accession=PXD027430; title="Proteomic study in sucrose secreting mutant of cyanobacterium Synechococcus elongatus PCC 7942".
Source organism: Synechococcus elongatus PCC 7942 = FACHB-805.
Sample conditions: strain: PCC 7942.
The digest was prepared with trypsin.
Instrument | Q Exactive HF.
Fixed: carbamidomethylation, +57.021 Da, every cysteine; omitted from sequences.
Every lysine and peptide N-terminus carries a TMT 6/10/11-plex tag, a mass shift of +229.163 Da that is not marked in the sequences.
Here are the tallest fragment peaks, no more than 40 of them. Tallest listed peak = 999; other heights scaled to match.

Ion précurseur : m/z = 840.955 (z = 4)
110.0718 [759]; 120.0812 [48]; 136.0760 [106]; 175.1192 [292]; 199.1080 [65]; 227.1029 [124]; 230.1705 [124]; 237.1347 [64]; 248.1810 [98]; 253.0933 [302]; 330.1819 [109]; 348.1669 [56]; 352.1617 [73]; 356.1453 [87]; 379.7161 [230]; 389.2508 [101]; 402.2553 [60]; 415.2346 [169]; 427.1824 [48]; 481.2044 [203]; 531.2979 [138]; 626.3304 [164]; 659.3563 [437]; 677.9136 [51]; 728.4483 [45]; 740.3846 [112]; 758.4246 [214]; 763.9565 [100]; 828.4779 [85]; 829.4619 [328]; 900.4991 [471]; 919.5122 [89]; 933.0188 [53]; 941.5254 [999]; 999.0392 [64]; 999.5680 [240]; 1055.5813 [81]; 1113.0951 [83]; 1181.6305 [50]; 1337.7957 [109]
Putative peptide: TAEQVAAVHDLDPEEATPFIRPILETLR
Chance of being right: 0.99
Modified residues: only the fixed ones | Calculated monoisotopic mass: 3359.7928 Da | Matched intensity: 87% | Bond coverage: 16 of 27 | Organism: Synechococcus elongatus
Ion assignments: 175.12 -> y1+ +R | 389.25 -> y3+ +TL | 677.91 -> y11++ | 763.96 -> y13++ +AT | 828.48 -> y14++ +E | 941.53 -> y16++ +PE | 999.04 -> y17++ +D | 1055.58 -> y18++ +L | 1113.10 -> y19++ +D | 1181.63 -> y20++ +H | 402.26 -> b2+ +TA | 531.30 -> b3+ +E | 659.36 -> b4+ +Q | 758.42 -> b5+ +V | 829.46 -> b6+ +A | 900.50 -> b7+ +A | 999.57 -> b8+ +V | 626.33 -> b10++ +HD | 740.38 -> b12++ +LD | 1337.80 -> y11-NH3+ | 933.02 -> y16-NH3++ | 199.11 -> int. TP | 227.10 -> int. PE | 237.13 -> int. VH | 253.09 -> int. HD | 352.16 -> int. VHD | 356.15 -> int. PEE | 427.18 -> int. PEEA | 481.20 -> int. HDLD | 110.07 -> imm. H | 120.08 -> imm. F | 230.17 -> whole tag